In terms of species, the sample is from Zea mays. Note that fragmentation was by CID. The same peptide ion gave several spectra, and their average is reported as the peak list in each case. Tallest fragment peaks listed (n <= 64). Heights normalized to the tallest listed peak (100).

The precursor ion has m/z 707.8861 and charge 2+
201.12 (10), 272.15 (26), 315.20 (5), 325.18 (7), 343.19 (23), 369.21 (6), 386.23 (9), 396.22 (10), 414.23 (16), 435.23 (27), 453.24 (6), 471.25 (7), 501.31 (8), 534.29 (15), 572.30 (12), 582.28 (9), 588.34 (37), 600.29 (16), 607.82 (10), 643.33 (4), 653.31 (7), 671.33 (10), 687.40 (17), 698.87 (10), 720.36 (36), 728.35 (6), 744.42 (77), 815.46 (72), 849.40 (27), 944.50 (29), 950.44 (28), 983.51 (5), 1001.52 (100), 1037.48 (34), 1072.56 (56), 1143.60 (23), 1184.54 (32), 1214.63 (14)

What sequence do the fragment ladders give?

The neutral mass of the precursor (m/z 707.8861, 2+) is 1413.758 Da.

y series read C-terminus first; origin at water plus a proton (19.018):
y ion 501.31: +482.29 = an unassigned stretch
y ion 588.34: +87.03 = S
y ion 687.40: +99.06 = V
y ion 744.42: +57.02 = G
y ion 815.46: +71.04 = A
y ion 944.50: +129.04 = E
y ion 1001.52: +57.02 = G
y ion 1072.56: +71.04 = A
y ion 1143.60: +71.04 = A
y ion 1214.63: +71.03 = A
From the last y ion to the intact peptide (MH+): 200.13 = a gap, perhaps L/I + S, or T + V

Here is the b series, read from the N-terminus and starting from a proton (1.007):
b2 201.12: +200.11 = a gap, perhaps L/I + S, or T + V
b3 272.15: +71.03 = A
b4 343.19: +71.04 = A
b5 414.23: +71.04 = A
b6 471.25: +57.02 = G
b7 600.29: +129.04 = E
b8 671.33: +71.04 = A
b9 728.35: +57.02 = G

Partial sequence: <200.11>AAAGEAGVS<482.29>.

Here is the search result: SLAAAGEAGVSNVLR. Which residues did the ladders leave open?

Gap 200.11 -> SL (200.116)
Gap 482.29 -> NVLR (482.297)
Total: 1413.758 Da calculated, 1413.758 Da from the precursor.

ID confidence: near certain
Fragment annotation:
201.12,b2
272.15,b3
315.20,a4
325.18,b4-H2O
343.19,b4
386.23,a5
396.22,b5-H2O
414.23,b5
453.24,b6-H2O
471.25,b6
501.31,y4
572.30,y12++
582.28,b7-H2O
588.34,y5
600.29,b7
607.82,y13++
643.33,a8
653.31,b8-H2O
671.33,b8
687.40,y6
698.87,prec-H2O++
728.35,b9
744.42,y7
815.46,y8
944.50,y9
983.51,y10-H2O
1001.52,y10
1072.56,y11
1143.60,y12
1214.63,y13